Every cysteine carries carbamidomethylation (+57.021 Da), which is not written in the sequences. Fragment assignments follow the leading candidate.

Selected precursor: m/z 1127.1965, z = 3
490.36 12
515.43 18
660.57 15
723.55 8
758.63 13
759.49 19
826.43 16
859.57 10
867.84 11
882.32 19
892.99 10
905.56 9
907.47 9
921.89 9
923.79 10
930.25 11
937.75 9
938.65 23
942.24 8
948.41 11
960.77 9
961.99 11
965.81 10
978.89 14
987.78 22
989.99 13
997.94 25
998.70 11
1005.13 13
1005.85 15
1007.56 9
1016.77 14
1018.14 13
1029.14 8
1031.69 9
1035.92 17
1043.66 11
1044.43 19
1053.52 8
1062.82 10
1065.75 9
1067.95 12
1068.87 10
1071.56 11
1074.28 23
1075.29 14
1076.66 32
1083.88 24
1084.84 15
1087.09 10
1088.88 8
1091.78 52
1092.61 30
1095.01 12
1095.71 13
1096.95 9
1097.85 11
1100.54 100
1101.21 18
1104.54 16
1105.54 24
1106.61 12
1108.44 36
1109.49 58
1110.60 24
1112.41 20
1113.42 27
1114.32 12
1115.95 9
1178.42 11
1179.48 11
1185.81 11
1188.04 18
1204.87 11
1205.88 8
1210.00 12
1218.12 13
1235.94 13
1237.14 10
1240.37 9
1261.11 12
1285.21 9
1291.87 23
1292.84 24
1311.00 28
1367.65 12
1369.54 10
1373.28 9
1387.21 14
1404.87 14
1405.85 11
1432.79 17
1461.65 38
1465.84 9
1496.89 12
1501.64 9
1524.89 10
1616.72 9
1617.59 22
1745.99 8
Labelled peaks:
* 515.43 = y5
* 759.49 = y7
* 1076.66 = y10
* 1292.84 = y12
* 923.79 = y17^2+
* 1016.77 = y19^2+
* 1071.56 = b10
* 987.78 = b18^2+
* 1261.11 = b23^2+
* 1311.00 = b24^2+
* 1432.79 = b26^2+
* 1616.72 = b30^2+
* 1053.52 = b10-18
Proposed peptide: SAIANAEHNYEM(ox)DANNLVISQ(deam)AFVDEGPTLK at M+1
Estimated probability: 0.35
Other candidates: SAIAN(deam)AEHNYEM(ox)DANNLVISQAFVDEGPTLK at M+1 0.10; SAIANAEHNYEM(ox)DANN(deam)LVISQ(deam)AFVDEGPTLK 0.10; SAIANAEHNYEM(ox)DAN(deam)NLVISQ(deam)AFVDEGPTLK 0.10; something unlisted 0.35

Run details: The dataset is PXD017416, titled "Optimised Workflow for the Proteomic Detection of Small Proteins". Source organism: Bacillus subtilis subsp. subtilis str. 168. The proteins had been digested by trypsin. Fragment ions were generated by CID. Fragment masses are of low resolution, good to about 0.5 m/z.